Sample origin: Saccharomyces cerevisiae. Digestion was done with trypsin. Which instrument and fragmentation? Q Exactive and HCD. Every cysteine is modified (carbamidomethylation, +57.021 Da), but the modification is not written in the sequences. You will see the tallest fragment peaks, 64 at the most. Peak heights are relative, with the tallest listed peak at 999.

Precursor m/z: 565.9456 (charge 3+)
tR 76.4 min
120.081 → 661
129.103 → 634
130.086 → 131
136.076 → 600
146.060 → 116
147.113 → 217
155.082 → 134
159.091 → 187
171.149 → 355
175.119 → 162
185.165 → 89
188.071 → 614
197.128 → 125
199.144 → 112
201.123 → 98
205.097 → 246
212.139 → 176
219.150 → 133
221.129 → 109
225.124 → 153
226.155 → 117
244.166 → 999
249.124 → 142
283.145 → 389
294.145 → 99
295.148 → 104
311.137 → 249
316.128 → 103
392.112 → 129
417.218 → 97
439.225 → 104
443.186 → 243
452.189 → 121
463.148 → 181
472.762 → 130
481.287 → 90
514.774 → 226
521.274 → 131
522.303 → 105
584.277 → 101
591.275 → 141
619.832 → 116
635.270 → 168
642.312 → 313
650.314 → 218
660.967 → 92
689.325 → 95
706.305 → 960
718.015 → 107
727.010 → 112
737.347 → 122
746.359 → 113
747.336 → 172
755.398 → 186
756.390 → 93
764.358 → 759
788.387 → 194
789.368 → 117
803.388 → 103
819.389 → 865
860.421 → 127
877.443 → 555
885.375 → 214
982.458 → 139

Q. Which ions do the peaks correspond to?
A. y1-H2O+ 129.103 | y1-NH3+ 130.086 | imm Y 136.076 | y1+ 147.113 | y2-H2O+ 226.155 | y2+ 244.166 | internal-M[Oxidation]ED 392.112 | b8++ 439.225 | internal-AM[Oxidation]ED 463.148 | b5+ 521.274 | y5+ 635.270 | y6-CH4SO+ 642.312 | b6+ 650.314 | y6+ 706.305 | b7-NH3+ 747.336 | y7-CH4SO+ 755.398 | b7+ 764.358 | y7+ 819.389 | b8-NH3+ 860.421 | b8+ 877.443

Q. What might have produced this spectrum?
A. KYTGAENLLAM[Oxidation]EDPK
ID confidence: 0.99

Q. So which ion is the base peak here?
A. The peak at m/z 244.166 is the ion y2+, which here means the last 2 residues (PK), charge 1+.

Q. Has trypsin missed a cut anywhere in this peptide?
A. The peptide has 1, after K1.